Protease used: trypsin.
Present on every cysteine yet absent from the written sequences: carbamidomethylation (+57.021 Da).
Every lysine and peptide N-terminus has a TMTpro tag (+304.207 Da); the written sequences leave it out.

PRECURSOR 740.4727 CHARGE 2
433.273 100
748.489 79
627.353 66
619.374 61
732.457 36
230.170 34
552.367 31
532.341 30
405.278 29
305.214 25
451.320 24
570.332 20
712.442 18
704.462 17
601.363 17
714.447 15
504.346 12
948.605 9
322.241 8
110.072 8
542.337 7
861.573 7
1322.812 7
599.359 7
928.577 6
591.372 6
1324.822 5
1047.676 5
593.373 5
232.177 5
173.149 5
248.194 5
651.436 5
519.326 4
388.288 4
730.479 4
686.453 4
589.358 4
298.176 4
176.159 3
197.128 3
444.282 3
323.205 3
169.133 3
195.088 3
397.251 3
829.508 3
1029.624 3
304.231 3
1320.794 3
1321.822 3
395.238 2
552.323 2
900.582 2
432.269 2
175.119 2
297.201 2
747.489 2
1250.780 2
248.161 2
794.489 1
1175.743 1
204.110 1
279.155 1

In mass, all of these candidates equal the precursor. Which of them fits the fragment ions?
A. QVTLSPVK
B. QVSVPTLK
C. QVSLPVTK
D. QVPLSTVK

C
b and y ions that find a matching peak: 6 for A, 8 for B, 14 for C and 8 for D.

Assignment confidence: very strong
Identified fragments: 451.320 y1; 552.367 y2; 651.436 y3; 748.489 y4; 861.573 y5; 948.605 y6; 1047.676 y7; 433.273 b1; 532.341 b2; 619.374 b3; 732.457 b4; 829.508 b5; 928.577 b6; 1029.624 b7; 730.479 y4-H2O; 601.363 b3-H2O; 714.447 b4-H2O; 405.278 a1; 504.346 a2; 704.462 a4; 900.582 a6; 169.133 PV-CO internal; 197.128 PV internal; 298.176 SLP internal; 305.214 intact tag